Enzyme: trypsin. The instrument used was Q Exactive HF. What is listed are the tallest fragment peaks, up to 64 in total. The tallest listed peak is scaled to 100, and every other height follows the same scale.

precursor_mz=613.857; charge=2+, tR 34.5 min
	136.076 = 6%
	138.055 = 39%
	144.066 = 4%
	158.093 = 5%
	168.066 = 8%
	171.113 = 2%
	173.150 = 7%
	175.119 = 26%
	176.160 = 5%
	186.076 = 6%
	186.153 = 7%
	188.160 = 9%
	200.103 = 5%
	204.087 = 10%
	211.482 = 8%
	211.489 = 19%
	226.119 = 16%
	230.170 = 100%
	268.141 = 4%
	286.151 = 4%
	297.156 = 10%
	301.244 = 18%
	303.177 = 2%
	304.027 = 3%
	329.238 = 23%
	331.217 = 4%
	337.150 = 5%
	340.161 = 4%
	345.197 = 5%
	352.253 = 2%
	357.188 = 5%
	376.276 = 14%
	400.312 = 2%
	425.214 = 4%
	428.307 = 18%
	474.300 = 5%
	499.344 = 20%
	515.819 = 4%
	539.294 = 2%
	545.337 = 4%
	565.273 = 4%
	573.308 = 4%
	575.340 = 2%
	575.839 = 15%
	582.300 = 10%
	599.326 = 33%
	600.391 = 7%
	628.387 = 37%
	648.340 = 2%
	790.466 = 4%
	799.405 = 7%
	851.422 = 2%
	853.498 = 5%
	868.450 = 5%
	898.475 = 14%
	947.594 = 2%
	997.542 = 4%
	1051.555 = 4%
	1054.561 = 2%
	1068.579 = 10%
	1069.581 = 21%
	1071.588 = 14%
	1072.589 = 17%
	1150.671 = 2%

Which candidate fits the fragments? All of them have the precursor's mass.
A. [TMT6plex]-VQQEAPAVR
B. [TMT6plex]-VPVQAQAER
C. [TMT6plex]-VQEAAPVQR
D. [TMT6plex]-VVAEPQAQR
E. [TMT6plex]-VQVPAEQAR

Answer: D

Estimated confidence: 0.99
What each peak is: 230.170 is intact tag; 628.387 is b4; 599.326 is y5; 175.119 is y1; 329.238 is b1; 499.344 is b3; 301.244 is a1; 428.307 is b2; 898.475 is y8; 297.156 is PQA internal; 582.300 is y5-NH3; 600.391 is a4; 799.405 is y7; 158.093 is y1-NH3; 357.188 is y3-NH3; 853.498 is b6; 286.151 is y2-NH3; 425.214 is PQAQ internal; 303.177 is y2; 400.312 is a2